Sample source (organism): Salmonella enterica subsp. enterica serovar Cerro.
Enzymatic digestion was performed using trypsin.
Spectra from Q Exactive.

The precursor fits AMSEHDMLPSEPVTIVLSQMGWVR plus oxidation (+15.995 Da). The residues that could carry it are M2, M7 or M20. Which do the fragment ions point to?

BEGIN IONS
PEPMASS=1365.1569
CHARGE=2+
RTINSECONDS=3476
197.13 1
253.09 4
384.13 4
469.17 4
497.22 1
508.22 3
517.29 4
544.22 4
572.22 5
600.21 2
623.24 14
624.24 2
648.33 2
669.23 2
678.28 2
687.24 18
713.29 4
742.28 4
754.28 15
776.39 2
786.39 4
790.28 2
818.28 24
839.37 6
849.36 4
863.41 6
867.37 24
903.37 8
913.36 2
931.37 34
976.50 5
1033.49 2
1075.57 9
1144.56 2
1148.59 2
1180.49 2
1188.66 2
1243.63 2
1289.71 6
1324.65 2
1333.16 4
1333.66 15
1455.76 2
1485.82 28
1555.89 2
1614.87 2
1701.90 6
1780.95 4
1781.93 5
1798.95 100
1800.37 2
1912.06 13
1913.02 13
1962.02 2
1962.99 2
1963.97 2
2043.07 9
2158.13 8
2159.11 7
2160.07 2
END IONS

It is on M2, making the peptide AM[Oxidation]SEHDMLPSEPVTIVLSQMGWVR. Evidence: b6 at 687.24, y18 at 2043.07 and y19 at 2158.13. Fits M2. Does not fit M7. On the basis of b8 at 931.37, y13 at 1485.82 and y16 at 1798.95, the site that fits is M2, not M20.

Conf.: very strong
Assigned peaks:
- internal-PV, 197.13
- internal-HD, 253.09
- internal-HDM, 384.13
- internal-SEHD, 469.17
- internal-HDML, 497.22
- y4, 517.29
- a5, 544.22
- b5, 572.22
- b6-CH4SO, 623.24
- y5, 648.33
- b6-H2O, 669.23
- b6, 687.24
- b7-CH4SO, 754.28
- y6, 776.39
- a7, 790.28
- b7, 818.28
- y7, 863.41
- b8-CH4SO, 867.37
- a8, 903.37
- b8-H2O, 913.36
- b8, 931.37
- y8, 976.50
- y9, 1075.57
- b11-CH4SO, 1180.49
- y10, 1188.66
- y11, 1289.71
- prec-CH4SO++, 1333.16
- y13, 1485.82
- y14, 1614.87
- y15, 1701.90
- y16-H2O, 1780.95
- y16-NH3, 1781.93
- y16, 1798.95
- y17, 1912.06
- y18, 2043.07
- y19, 2158.13